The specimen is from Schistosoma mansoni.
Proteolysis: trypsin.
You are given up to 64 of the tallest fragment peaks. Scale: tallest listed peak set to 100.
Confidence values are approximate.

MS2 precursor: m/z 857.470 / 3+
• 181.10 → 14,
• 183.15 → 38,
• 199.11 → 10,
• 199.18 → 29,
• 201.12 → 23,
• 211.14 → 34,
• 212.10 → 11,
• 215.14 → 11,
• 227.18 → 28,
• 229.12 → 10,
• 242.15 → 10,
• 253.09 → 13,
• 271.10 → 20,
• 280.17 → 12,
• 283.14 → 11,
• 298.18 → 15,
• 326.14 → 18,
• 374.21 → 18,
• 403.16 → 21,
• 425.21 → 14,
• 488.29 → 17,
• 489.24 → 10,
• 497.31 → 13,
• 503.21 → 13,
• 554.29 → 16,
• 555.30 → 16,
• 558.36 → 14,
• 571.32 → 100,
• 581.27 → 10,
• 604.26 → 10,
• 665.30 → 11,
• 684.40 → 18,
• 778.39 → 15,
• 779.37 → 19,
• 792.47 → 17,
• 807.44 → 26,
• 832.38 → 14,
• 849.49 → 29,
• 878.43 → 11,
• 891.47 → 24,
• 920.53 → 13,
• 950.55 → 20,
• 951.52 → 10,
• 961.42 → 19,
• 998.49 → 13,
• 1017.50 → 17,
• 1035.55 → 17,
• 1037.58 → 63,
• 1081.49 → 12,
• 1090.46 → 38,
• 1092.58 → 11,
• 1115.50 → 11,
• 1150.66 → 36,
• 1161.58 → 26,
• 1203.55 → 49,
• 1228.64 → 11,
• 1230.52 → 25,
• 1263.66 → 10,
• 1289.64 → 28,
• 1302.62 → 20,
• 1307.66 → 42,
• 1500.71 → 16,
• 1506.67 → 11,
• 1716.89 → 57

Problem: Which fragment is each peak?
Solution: a2 (199.18), b2 (227.18), y5 (558.36), y7 (792.47), b7 (807.44), y8 (849.49), b8 (920.53), y9 (950.55), b19-NH3²⁺ (998.49), b9 (1035.55), y10 (1037.58), b10 (1092.58), y11 (1150.66), b11-H2O (1161.58), b12-H2O (1289.64), b12 (1307.66)

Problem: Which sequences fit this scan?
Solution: {"LLLQSHDIDGSQIISTGPHGQLLK": "99%"}

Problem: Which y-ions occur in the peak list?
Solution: y5, y7, y8, y9, y10 and y11.

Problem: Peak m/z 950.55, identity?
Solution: For m/z 950.55, the assignment is y9: the last 9 residues (TGPHGQLLK), charge 1+.

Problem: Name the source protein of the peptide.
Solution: Dihydrolipoamide acetyltransferase component of pyruvate dehydrogenase complex (A0A3Q0KH03), residues 154 to 177 (not unique: other genes encoding it, 1).